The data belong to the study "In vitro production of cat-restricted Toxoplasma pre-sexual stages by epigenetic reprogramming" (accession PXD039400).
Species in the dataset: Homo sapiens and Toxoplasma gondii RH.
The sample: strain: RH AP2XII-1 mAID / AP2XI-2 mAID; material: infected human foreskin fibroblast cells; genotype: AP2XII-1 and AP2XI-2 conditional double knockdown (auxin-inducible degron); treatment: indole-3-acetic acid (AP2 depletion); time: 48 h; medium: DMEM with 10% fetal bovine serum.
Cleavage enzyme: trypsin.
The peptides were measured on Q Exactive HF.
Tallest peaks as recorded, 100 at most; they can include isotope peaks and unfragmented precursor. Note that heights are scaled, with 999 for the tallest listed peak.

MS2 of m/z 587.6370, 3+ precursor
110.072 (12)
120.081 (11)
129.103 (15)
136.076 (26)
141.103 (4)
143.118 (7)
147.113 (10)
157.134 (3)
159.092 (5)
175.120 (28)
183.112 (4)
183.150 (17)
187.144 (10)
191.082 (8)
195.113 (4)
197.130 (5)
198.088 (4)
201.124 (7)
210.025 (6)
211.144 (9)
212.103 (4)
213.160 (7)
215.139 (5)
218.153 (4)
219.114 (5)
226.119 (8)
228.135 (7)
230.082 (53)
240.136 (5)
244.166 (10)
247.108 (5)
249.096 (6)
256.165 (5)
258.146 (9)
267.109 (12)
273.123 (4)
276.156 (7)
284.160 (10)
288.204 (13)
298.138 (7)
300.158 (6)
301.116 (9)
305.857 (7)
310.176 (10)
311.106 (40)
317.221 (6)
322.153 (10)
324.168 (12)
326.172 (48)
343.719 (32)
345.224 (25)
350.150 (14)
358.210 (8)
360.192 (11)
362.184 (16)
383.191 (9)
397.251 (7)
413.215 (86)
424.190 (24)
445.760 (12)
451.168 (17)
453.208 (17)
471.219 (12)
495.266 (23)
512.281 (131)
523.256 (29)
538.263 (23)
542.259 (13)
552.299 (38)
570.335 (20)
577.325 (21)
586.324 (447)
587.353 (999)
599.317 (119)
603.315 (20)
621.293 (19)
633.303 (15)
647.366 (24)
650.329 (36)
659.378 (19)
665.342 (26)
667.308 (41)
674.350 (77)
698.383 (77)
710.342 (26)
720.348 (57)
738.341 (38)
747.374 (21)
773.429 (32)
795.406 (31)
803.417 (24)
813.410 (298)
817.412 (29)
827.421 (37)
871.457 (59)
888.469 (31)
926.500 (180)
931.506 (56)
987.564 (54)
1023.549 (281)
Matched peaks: 110.072 Imm-H; 129.103 y1-18; 136.076 Imm-Y; 147.113 y1; 183.150 int(PL-28); 211.144 int(PL); 213.160 int(LV); 247.108 b2-64; 249.096 int(HE-18); 258.146 y2-18; 267.109 int(HE); 276.156 y2; 300.158 y5^2; 311.106 b2; 324.168 int(SVH); 326.172 int(PLD); 360.192 b3-64; 413.215 y3; 424.190 b3; 453.208 int(SVHE); 495.266 y4-17; 512.281 y4; 523.256 b4; 599.317 y5; 603.315 b6-64; 667.308 b6; 674.350 b7-64; 698.383 y6; 720.348 b7-18; 738.341 b7; 795.406 y7-18; 813.410 y7; 926.500 y8; 1023.549 y9
Putative peptide: YM(ox)LVGSAPLDVSVHEK (confidence 0.99)
Mods: oxidation on M2
Error: +4.4 ppm
Matched intensity: 42%
Backbone bonds with an ion: 13 of 15
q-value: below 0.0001
Taxon: Toxoplasma gondii
Precursor neutral mass: 1759.889 Da